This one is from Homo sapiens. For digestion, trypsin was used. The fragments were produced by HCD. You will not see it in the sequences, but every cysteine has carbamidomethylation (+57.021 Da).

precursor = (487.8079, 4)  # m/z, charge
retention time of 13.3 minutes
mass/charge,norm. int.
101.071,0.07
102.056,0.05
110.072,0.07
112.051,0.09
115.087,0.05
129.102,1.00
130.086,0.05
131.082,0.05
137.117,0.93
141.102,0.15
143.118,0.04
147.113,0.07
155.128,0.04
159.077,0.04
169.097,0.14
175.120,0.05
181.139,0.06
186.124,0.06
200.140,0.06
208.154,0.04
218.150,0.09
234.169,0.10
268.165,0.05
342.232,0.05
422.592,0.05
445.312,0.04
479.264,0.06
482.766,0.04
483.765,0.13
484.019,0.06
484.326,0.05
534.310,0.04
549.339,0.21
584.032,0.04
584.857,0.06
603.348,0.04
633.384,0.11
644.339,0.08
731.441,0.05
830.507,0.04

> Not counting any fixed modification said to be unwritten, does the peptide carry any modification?
No modifications to list.

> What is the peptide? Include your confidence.
AKGKKVAPAPAVVKKQEAK
Reliability: almost certain, 99%

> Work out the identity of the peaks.
  129.102 y1-18
  549.339 y10(2+)
  633.384 y12(2+)
  218.150 y2
  101.071 immonium Q
  147.113 y1
  200.140 b2
  584.857 y11(2+)
  422.592 y12(3+)
  731.441 y6
  102.056 immonium E
  130.086 y1-17
  342.232 b7(2+)
  830.507 y7
  603.348 y5

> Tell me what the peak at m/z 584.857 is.
Identity of m/z 584.857: y11(2+) - the last 11 residues (APAVVKKQEAK), charge 2+.

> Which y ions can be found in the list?
y1, y2, y5, y6, y7, y10, y11 and y12.